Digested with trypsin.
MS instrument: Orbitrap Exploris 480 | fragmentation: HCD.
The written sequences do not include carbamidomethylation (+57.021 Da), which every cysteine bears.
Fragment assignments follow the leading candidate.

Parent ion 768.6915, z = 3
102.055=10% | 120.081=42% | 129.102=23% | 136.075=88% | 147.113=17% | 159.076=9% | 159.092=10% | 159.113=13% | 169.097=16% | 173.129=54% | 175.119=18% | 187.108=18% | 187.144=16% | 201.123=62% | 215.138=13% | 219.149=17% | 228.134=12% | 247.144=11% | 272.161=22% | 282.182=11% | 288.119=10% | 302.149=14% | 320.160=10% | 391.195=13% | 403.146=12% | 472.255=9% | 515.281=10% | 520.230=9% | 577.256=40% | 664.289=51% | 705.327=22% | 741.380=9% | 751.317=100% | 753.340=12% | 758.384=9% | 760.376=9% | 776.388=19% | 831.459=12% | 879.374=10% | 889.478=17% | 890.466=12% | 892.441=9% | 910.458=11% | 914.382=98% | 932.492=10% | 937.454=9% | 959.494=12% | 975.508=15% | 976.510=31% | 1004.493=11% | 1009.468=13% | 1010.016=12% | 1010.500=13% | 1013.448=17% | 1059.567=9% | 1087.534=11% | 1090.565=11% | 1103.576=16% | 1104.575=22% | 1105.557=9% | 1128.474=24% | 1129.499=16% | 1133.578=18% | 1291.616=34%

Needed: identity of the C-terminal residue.
It is arginine (R).

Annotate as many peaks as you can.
[(175.119, "y1"), (391.195, "y3"), (520.230, "y4"), (577.256, "y5"), (664.289, "y6"), (751.317, "y7"), (914.382, "y8"), (1013.448, "y9"), (1128.474, "y10"), (201.123, "b2"), (272.161, "b3"), (515.281, "b6"), (776.388, "b8"), (889.478, "b9"), (1004.493, "b10"), (1105.557, "b11"), (1291.616, "b13"), (758.384, "b8-H2O"), (1087.534, "b11-H2O"), (173.129, "a2"), (976.510, "a10"), (159.076, "int AS"), (288.119, "int DTA"), (403.146, "int DTAD"), (102.055, "Imm-E"), (120.081, "Imm-F"), (136.075, "Imm-Y")]

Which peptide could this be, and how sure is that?
SLASGVNFIDTADVYSSGESER, probability 0.99

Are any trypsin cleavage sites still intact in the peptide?
It has none.

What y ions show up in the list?
y1, y3, y4, y5, y6, y7, y8, y9 and y10.

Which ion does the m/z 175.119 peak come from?
m/z: 175.119 | Ion: y1 | Description: the last residue (R), charge 1+